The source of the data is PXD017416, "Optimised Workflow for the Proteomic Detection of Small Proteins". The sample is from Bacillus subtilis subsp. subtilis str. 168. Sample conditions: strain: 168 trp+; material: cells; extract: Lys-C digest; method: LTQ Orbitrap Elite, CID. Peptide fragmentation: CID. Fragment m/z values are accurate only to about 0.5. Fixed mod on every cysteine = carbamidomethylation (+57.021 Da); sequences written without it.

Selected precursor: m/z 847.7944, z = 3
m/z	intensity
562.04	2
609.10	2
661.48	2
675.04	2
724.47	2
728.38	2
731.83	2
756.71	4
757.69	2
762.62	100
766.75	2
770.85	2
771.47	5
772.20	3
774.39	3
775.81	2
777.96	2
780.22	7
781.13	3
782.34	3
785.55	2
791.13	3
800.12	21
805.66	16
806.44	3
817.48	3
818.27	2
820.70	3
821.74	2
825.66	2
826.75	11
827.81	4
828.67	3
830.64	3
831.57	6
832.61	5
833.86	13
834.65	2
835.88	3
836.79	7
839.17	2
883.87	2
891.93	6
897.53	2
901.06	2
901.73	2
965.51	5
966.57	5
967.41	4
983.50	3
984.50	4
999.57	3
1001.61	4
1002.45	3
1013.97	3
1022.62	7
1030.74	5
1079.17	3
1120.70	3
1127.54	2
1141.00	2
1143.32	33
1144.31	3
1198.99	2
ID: [Carbamyl]-LKAGNTIIEPTSGNTGIGLAMVAAAK
Confidence in the match: 0.30
Close rivals: something unlisted, probability 0.70
Peak assignments:
562.04	2	none
609.10	2	none
661.48	2	y7
675.04	2	none
724.47	2	none
728.38	2	none
731.83	2	none
756.71	4	none
757.69	2	none
762.62	100	none
766.75	2	none
770.85	2	none
771.47	5	none
772.20	3	none
774.39	3	y8
775.81	2	none
777.96	2	none
780.22	7	none
781.13	3	none
782.34	3	none
785.55	2	none
791.13	3	none
800.12	21	none
805.66	16	none
806.44	3	none
817.48	3	none
818.27	2	none
820.70	3	none
821.74	2	none
825.66	2	none
826.75	11	none
827.81	4	none
828.67	3	none
830.64	3	none
831.57	6	y9
832.61	5	none
833.86	13	none
834.65	2	none
835.88	3	none
836.79	7	none
839.17	2	none
883.87	2	none
891.93	6	none
897.53	2	none
901.06	2	none
901.73	2	none
965.51	5	none
966.57	5	none
967.41	4	none
983.50	3	none
984.50	4	none
999.57	3	none
1001.61	4	y11
1002.45	3	y11 13C
1013.97	3	none
1022.62	7	none
1030.74	5	none
1079.17	3	none
1120.70	3	none
1127.54	2	none
1141.00	2	none
1143.32	33	none
1144.31	3	none
1198.99	2	none